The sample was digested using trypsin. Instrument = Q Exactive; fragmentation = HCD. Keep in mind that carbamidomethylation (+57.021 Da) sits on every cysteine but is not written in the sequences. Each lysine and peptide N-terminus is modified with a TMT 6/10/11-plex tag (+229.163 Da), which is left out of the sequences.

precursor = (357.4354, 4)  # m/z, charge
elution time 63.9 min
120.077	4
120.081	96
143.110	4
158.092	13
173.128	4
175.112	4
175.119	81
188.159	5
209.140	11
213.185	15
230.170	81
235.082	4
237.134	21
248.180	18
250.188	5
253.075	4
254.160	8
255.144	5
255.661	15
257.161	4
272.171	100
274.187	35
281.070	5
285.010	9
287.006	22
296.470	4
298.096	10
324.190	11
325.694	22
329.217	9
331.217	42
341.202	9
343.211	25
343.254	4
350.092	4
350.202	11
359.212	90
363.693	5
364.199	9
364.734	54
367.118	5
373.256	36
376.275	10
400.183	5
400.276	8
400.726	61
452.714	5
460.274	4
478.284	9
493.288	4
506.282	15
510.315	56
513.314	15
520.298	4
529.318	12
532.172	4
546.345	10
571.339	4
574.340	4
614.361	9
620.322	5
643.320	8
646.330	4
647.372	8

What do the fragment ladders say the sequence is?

The 4+ precursor at m/z 357.4354 corresponds to a neutral mass of 1425.712 Da.

The y ladder begins at 19.018 (water plus a proton) and is read from the C-terminus:
y1 175.119: +156.101 = R
y2 274.187: +99.068 = V
y3 373.256: +99.069 = V
y4 510.315: +137.059 = H
y5 647.372: +137.057 = H
What remains between the final y ion and the whole peptide (MH+)? 779.35 = a stretch of undetermined residues

b series | from N-terminus | start H+ (1.007):
b1 359.212: +358.205 = E with the terminal +229.16
b2 506.282: +147.070 = F
b3 620.322: +114.040 = N

From b 620.322, y 647.372 and the neutral mass: 160.03 = C(+57.02)

The peptide matched here is EFNCHHVVR; its mass is calculated as 1425.714 Da.

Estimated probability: 0.99
Ion assignments: 175.12 [y1 +R], 274.19 [y2 +V], 373.26 [y3 +V], 510.32 [y4 +H], 255.66 [y4^2], 647.37 [y5 +H], 324.19 [y5^2], 359.21 [b1 +E], 506.28 [b2 +F], 620.32 [b3 +N], 158.09 [y1-NH3], 257.16 [y2-NH3], 493.29 [y4-NH3], 452.71 [y7-NH3^2], 331.22 [a1], 478.28 [a2], 209.14 [int(HV-CO)], 237.13 [int(HV)], 298.10 [int(CH)], 120.08 [immonium F], 230.17 [whole tag]